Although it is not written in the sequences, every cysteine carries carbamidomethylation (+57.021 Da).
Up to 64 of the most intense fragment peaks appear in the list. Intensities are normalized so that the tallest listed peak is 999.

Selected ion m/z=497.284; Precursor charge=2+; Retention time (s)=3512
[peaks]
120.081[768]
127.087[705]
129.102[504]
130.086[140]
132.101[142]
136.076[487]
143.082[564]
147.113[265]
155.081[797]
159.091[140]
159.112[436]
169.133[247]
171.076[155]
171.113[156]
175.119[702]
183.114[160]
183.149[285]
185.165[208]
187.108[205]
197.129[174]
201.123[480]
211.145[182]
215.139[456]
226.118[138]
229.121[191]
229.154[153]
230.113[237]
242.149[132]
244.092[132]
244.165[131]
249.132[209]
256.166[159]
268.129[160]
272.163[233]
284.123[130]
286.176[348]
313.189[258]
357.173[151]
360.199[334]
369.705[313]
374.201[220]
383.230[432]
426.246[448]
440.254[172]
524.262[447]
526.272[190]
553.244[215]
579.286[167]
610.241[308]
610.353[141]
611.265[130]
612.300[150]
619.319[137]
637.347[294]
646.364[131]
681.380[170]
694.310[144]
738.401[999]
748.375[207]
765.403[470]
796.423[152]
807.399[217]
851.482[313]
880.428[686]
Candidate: (carb)-VITIYDVK (85%)
Mods: carbamylation on the N-terminus
Formula: C46H76N10O14
Calculated mass: 992.5542 Da
Matched intensity: 28%
Order not fixed by the main ion series: Y5-D6
Labelled peaks:
129.102,y1-18
130.086,y1-17
136.076,Y immonium
143.082,b1
147.113,y1
229.154,y2-17
256.166,b2
369.705,y6^2
426.246,y7^2
524.262,y4
637.347,y5
738.401,y6
748.375,b6
851.482,y7

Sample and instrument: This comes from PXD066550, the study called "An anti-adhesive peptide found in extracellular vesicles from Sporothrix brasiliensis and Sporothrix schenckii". The analysed material came from Sporothrix sp. EVs lyophilized, bead-lysed in 8 M urea, reduced (DTT), alkylated (iodoacetamide), trypsin-digested, stage-tip desalted; nanoLC C18 90-min gradient on Orbitrap Exploris 480, DDA with HCD. The digesting enzyme was trypsin. The spectra come from Orbitrap Exploris 480, and fragmentation was by HCD.